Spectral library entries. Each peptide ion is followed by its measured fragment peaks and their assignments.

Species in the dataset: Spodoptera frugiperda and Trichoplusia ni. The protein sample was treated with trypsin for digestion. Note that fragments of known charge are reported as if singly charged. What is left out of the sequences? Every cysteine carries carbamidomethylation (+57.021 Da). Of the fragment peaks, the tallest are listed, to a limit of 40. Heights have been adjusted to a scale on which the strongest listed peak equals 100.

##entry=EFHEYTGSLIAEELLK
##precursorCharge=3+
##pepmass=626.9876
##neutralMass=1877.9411
110.072 / 18 immonium H
129.102 / 14 y1-H2O
130.086 / 12 y1-NH3
136.076 / 8 immonium Y
147.113 / 24 y1
173.092 / 9 int(AE-CO)
185.128 / 10 int(IA)
199.180 / 12
201.087 / 32 int(AE)
243.134 / 9 int(EL)
259.092 / 14 int(EE)
260.197 / 30 y2
263.139 / 11
267.108 / 12 int(HE)
330.129 / 46 int(AEE)
372.177 / 13 int(EEL)
373.281 / 17 y3
396.166 / 16 b3-H2O
414.176 / 30 b3
443.214 / 39 int(IAEE)
502.323 / 17 y4
525.209 / 19 b4-H2O
528.303 / 9 y10-NH3^2
543.220 / 30 b4
556.298 / 14
631.366 / 25 y5
688.273 / 9 b5-H2O
702.403 / 100 y6
706.283 / 20 b5
789.319 / 13 b6-H2O
807.330 / 10 b6
815.486 / 41 y7
846.341 / 12 b7-H2O
864.350 / 9 b7
915.362 / 15
923.388 / 8 a8
933.373 / 49 b8-H2O
951.383 / 25 b8
1018.459 / 9
1046.456 / 19 b9-H2O
Assignment confidence: 0.99

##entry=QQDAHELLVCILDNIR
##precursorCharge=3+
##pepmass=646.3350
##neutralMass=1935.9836
110.072 / 18 immonium H
120.081 / 40
129.102 / 11
133.043 / 34 immonium C(cam)
136.076 / 8
147.113 / 7
175.119 / 29 y1
191.118 / 15
199.181 / 8
240.098 / 7 b2-NH3
246.127 / 29 int(CI-CO)
260.107 / 8 int(VC)
274.123 / 10 int(CI)
288.203 / 8 y2
343.162 / 8 int(LDN)
402.246 / 53 y3
517.273 / 48 y4
562.236 / 24 b5-H2O
563.222 / 17 b5-NH3
630.357 / 100 y5
663.281 / 11
691.279 / 82 b6-H2O
692.263 / 46 b6-NH3
709.291 / 36 b6
743.441 / 64 y6
776.363 / 21
804.363 / 76 b7-H2O
805.349 / 56 b7-NH3
822.374 / 40 b7
886.443 / 11 y7-NH3
889.447 / 7
903.471 / 92 y7
917.446 / 29 b8-H2O
918.434 / 37 b8-NH3
935.459 / 19 b8
1002.541 / 38 y8
1017.506 / 8 b9-NH3
1080.413 / 7
1115.622 / 12 y9
1413.547 / 8
Assignment confidence: 0.99

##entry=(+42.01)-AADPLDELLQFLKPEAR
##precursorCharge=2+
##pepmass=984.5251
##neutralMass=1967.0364
114.055 / 6 b1
120.081 / 4 immonium F
129.102 / 12
175.119 / 16 y1
183.149 / 20 int(PL-CO)
185.092 / 22 b2
187.071 / 16 int(AD)
211.145 / 14 int(PL)
245.077 / 4 int(DE)
246.156 / 43 y2
300.118 / 14 b3
326.171 / 70 int(DPL)
358.162 / 8 int(LDE)
389.218 / 4 int(LQF)
397.171 / 35 b4
427.221 / 4
441.199 / 9 int(DPLD)
455.215 / 68 int(PLDE)
472.251 / 100 y4
510.257 / 4 b5
512.233 / 7
568.296 / 15 int(PLDEL)
570.241 / 12
600.345 / 36 y5
625.281 / 14 b6
641.280 / 8
681.377 / 4 int(PLDELL)
713.430 / 23 y6
754.329 / 19 b7
860.498 / 46 y7
867.420 / 8
971.537 / 11 y8-NH3
988.557 / 55 y8
1101.642 / 54 y9
1214.725 / 27 y10
1343.769 / 22 y11
1458.801 / 28 y12
1571.881 / 7 y13
1668.929 / 28 y14
1668.942 / 10
Assignment confidence: 0.99

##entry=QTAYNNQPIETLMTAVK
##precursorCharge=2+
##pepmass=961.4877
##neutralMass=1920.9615
129.102 / 10 y1-H2O
130.086 / 11 y1-NH3
136.076 / 100 immonium Y
140.071 / 10
147.113 / 23 y1
183.149 / 10
185.092 / 13
207.113 / 9
212.103 / 22 b2-H2O
213.087 / 11 b2-NH3
229.093 / 9 int(NN)
230.114 / 44 b2
238.118 / 9
246.181 / 17 y2
266.113 / 12
278.114 / 20 int(YN)
283.140 / 25 b3-H2O
301.150 / 21 b3
317.218 / 17 y3
340.187 / 18 int(PIE)
357.152 / 10 int(NNQ)
375.130 / 12
418.265 / 29 y4
419.194 / 13
423.224 / 12
441.234 / 14 int(PIET)
447.185 / 9 b4-NH3
486.161 / 9
536.309 / 9
549.308 / 20 y5
554.322 / 10 int(PIETL)
658.248 / 11
662.389 / 12 y6
675.274 / 14 b6-NH3
763.439 / 18 y7
803.334 / 14 b7-NH3
839.434 / 12
892.480 / 16 y8
1102.618 / 79 y10
1213.652 / 11 y11-NH3
Assignment confidence: 0.99